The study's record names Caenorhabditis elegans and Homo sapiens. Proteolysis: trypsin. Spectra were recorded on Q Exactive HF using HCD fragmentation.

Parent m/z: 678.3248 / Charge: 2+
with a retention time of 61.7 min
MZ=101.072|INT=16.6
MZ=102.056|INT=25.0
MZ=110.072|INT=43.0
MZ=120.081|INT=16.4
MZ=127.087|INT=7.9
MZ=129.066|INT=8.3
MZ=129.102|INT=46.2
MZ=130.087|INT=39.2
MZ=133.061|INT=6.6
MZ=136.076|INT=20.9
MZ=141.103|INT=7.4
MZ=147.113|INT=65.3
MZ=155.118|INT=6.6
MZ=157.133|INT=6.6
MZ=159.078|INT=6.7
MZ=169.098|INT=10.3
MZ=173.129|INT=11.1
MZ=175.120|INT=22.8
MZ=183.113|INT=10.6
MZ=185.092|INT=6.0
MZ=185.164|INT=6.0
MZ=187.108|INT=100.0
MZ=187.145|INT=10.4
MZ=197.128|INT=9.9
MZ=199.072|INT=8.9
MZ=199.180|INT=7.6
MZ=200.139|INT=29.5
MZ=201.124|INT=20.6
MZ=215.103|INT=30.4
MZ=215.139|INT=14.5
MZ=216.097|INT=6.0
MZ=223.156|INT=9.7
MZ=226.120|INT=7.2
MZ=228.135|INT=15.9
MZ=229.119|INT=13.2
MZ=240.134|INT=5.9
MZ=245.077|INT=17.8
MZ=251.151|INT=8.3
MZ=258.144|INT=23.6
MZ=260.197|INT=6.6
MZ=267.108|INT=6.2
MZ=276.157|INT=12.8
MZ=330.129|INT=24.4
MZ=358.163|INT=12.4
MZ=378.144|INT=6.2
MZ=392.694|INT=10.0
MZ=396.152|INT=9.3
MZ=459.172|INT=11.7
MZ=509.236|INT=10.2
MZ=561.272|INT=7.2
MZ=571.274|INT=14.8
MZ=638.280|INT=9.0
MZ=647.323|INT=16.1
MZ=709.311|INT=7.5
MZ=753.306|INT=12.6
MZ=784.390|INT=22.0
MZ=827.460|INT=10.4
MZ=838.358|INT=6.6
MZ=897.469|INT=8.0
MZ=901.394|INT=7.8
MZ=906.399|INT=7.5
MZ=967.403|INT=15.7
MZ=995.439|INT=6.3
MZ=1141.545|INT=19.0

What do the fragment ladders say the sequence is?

The neutral mass calculated from the precursor m/z 678.3248 and charge 2+ is 1354.635 Da.

y ions, from the C-terminus, starting at water plus a proton (19.018):
y1 147.113: +128.095 = K
y2 276.157: +129.044 = E
y? 647.323: +371.166 = a gap, not read here
y? 784.390: +137.067 = H
y? 897.469: +113.079 = L/I
y? 1141.545: +244.076 = a gap that could be D + E, or M(+15.99) + P
What remains between the final y ion and the whole peptide (MH+)? 214.10 = a gap that could be D + V

Reading from the N-terminal end, the b series starts at a proton (1.007):
b2 215.103: +214.096 = a gap that could be D + V
b3 330.129: +115.026 = D
b4 459.172: +129.043 = E
b6 709.311: +250.139 = a gap that could be H + L/I
b7 838.358: +129.047 = E
b8 967.403: +129.045 = E
Subtracting water and the last b ion from MH+: 370.23 = a gap, not read here

b 967.403 plus y 276.157 differs from the neutral mass plus two protons by 113.09 = L/I

Together the steps give <gap 214.096>DELHEELEK, with each open stretch written as its mass. Any L could be I.

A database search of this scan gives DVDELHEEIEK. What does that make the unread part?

- DV: calculated 214.095, observed 214.096
Calculated mass 1354.625 Da; observed 1354.635 Da.

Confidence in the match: very high, 99%
Assigned peaks:
102.056	immonium E
110.072	immonium H
129.102	y1-H2O
130.087	y1-NH3
147.113	y1
187.108	a2
215.103	b2
223.156	internal-LH-CO
245.077	internal-DE
251.151	internal-LH
258.144	y2-H2O
267.108	internal-HE
276.157	y2
330.129	b3
358.163	internal-DEL
392.694	y6++
396.152	internal-HEE
459.172	b4
509.236	internal-ELHE
571.274	y9++
647.323	y5
709.311	b6
784.390	y6
838.358	b7
897.469	y7
967.403	b8
1141.545	y9